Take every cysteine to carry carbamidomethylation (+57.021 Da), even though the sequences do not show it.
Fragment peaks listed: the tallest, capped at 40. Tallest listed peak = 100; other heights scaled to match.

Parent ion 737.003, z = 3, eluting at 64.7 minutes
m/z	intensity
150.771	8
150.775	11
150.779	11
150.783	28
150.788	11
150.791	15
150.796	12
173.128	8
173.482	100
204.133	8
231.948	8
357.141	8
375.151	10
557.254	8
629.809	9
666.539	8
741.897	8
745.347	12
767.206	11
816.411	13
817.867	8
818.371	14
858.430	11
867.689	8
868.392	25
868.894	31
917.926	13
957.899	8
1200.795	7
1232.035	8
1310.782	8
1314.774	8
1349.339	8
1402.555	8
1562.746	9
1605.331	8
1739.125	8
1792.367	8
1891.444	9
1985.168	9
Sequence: TGSEVTVDM(diox)DANVLTDHSTGK [35%]; else another sequence or form [65%]
Matched peaks:
150.771	8	?
150.775	11	?
150.779	11	?
150.783	28	?
150.788	11	?
150.791	15	?
150.796	12	?
173.128	8	?
173.482	100	?
204.133	8	y2
231.948	8	?
357.141	8	b4-H2O
375.151	10	b4
557.254	8	b6-H2O
629.809	9	?
666.539	8	?
741.897	8	?
745.347	12	y7
767.206	11	?
816.411	13	?
817.867	8	y15++
818.371	14	y15++ isotope
858.430	11	y8
867.689	8	?
868.392	25	y16++
868.894	31	y16++ isotope
917.926	13	y17++
957.899	8	?
1200.795	7	?
1232.035	8	?
1310.782	8	?
1314.774	8	?
1349.339	8	?
1402.555	8	?
1562.746	9	?
1605.331	8	?
1739.125	8	?
1792.367	8	?
1891.444	9	?
1985.168	9	?

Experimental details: The sample comes from Chlamydomonas reinhardtii. Sample details: material: soluble secretome of mating gametes; extract: SDS-PAGE gel slice, tryptic digest. Digest: trypsin. Instrument = Orbitrap Fusion; fragmentation = HCD.